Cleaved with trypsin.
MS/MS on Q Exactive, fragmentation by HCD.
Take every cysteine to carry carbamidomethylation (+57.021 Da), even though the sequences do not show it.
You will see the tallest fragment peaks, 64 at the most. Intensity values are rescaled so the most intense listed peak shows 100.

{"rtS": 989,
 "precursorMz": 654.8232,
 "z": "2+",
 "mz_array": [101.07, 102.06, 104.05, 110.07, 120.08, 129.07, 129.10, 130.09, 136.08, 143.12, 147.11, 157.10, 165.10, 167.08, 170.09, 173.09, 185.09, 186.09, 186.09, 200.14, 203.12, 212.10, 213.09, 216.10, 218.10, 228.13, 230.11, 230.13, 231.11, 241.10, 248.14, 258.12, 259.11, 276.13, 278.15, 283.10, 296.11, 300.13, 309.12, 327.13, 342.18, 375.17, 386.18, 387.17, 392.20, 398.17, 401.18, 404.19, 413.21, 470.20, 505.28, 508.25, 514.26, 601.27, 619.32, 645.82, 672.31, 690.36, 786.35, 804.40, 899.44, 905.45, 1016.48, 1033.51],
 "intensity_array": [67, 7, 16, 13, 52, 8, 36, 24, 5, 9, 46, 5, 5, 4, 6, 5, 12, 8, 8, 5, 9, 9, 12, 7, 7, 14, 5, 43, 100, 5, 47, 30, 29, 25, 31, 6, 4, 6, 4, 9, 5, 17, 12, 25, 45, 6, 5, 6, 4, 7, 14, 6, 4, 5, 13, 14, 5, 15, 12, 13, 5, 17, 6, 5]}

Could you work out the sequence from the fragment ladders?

Charge 2+ and m/z 654.8232 put the neutral mass of the precursor at 1307.632 Da.

y ladder from the C-terminus, baseline water + proton = 19.018:
y1 147.11: +128.09 = K
y2 278.15: +131.04 = M
y3 392.20: +114.05 = N
y4 505.28: +113.08 = L/I
y5 619.32: +114.04 = N
y6 690.36: +71.04 = A
y7 804.40: +114.04 = N
y8 905.45: +101.05 = T
y9 1033.51: +128.06 = Q
Final y -> MH+: 275.13 = possibly F + Q, or K + M(+15.99)

b series, N-terminal end first, starting from the mass of a proton (1.007):
b2 276.13: +275.12 = possibly F + Q, or K + M(+15.99)
b3 404.19: +128.06 = Q

These singly charged ions give only part of the sequence: <gap 275.12>QTNANLNMK. L stands for leucine or isoleucine, which have the same mass.

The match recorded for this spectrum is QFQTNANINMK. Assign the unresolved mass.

- QF: calculated 275.127, observed 275.12
Calculated mass 1307.629 Da; observed 1307.632 Da.

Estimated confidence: confident
Assigned peaks: a1 (101.07), M immonium (104.05), F immonium (120.08), y1-H2O (129.10), y1-NH3 (130.09), y1 (147.11), internal NA (186.09), internal NI-CO (200.14), internal QT-H2O (212.10), internal TN (216.10), internal NI (228.13), internal QT (230.11), a2 (248.14), b2-H2O (258.12), b2-NH3 (259.11), b2 (276.13), y2 (278.15), internal NAN (300.13), internal NIN (342.18), y3-NH3 (375.17), b3-H2O (386.18), b3-NH3 (387.17), y3 (392.20), internal TNAN (401.18), b3 (404.19), internal NANI (413.21), y4 (505.28), y9-H2O++ (508.25), b5-H2O (601.27), y5 (619.32), precursor-H2O++ (645.82), b6-H2O (672.31), y6 (690.36), b7-H2O (786.35), y7 (804.40), b8-H2O (899.44), y8 (905.45), y9-NH3 (1016.48), y9 (1033.51)